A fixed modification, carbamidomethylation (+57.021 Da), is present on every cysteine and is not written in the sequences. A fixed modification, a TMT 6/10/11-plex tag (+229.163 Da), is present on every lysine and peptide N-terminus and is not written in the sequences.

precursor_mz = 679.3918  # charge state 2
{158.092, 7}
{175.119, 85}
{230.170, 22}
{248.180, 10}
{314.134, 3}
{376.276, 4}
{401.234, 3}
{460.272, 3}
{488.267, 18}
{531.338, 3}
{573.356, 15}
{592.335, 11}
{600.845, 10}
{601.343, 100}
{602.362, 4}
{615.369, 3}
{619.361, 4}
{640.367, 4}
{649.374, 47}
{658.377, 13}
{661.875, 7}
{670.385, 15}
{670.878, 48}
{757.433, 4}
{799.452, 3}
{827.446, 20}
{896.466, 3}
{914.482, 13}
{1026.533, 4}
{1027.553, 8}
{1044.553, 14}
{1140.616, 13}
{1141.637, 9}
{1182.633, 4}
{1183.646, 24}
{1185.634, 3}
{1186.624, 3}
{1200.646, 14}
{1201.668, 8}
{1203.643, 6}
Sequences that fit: {"GGGSLPESLRR": "high, 99%"}
Molecular formula: C54[13C]4H101N18[15N]O18
Calculated monoisotopic mass: 1356.7677 Da
Precursor error: +1.0 ppm
Intensity explained: 69%
Protein match: UDP-glucose 4-epimerase (GALE, Q14376)
Protein positions: 41-51
Taxon: Homo sapiens
Residues the ladder does not order: G1-G3, P6-E7
Ions assigned: 158.092: y1-NH3 | 175.119: y1 | 230.170: whole tag | 314.134: int(PES) | 401.234: b3 | 460.272: a4 | 488.267: b4 | 531.338: y4 | 573.356: a5 | 592.335: b10^2+ | 601.343: b5 | 670.385: p-H2O^2+ | 670.878: p-NH3^2+ | 757.433: y6 | 799.452: a7 | 827.446: b7 | 896.466: b8-H2O | 914.482: b8 | 1027.553: b9 | 1183.646: b10

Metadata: Species of origin: Homo sapiens. Experimental condition: material: lung tissue; clinical group: never-smoker lung adenocarcinoma without EGFR or ALK alteration; extract: tryptic peptides, high-pH reversed-phase fraction, global proteome; fraction: 11. The sample was digested using trypsin. Instrument: Q Exactive (fragmentation by HCD).